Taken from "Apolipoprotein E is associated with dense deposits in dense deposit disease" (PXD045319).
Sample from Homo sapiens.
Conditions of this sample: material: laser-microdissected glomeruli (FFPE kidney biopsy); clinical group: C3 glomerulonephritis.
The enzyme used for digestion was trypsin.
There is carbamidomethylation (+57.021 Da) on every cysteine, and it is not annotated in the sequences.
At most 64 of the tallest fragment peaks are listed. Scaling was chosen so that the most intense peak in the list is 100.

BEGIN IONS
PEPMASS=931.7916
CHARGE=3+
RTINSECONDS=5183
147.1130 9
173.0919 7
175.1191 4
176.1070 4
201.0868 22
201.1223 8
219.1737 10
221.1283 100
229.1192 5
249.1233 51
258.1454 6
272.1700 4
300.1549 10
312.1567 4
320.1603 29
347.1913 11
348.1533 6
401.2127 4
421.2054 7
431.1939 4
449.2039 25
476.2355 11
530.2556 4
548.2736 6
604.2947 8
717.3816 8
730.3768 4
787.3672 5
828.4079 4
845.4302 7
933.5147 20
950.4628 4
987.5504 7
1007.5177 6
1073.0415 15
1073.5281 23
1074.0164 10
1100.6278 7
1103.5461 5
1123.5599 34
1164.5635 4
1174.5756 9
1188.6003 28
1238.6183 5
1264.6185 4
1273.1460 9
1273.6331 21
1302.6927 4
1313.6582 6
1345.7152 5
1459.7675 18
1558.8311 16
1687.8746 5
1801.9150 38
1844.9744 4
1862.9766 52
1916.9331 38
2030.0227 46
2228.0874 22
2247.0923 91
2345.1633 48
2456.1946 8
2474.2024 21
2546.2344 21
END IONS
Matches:
* TFAEVTDLDNEVNNMLK[+14.0157]QLQEAEK (prob. 90%)
Calculated mass: 2792.3538 Da
Error: -0.3 ppm
Protein: Laminin subunit gamma-1 (LAMC1, P11047)
Precursor neutral mass: 2792.353 Da
Labelled peaks:
ion	m/z
y1	147.1130
y3	347.1913
y4	476.2355
y5	604.2947
y6	717.3816
y7	845.4302
y8	987.5504
y9	1100.6278
y11	1345.7152
y12	1459.7675
y12^2	730.3768
y13	1558.8311
y14	1687.8746
y15	1801.9150
y16	1916.9331
y17	2030.0227
y18^2	1073.0415
y19^2	1123.5599
y20	2345.1633
y21	2474.2024
y22^2	1273.1460
b2	249.1233
b3	320.1603
b4	449.2039
b5	548.2736
y2-H2O	258.1454
y7-NH3	828.4079
y16-NH3^2	950.4628
y19-H2O	2228.0874
y20-NH3^2	1164.5635
y21-H2O	2456.1946
y22-NH3^2	1264.6185
b4-H2O	431.1939
b5-H2O	530.2556
a2	221.1283
a4	421.2054
internal AE-CO	173.0919
internal AE	201.0868
internal VT	201.1223
internal EV	229.1192
internal AEV	300.1549
internal FAE	348.1533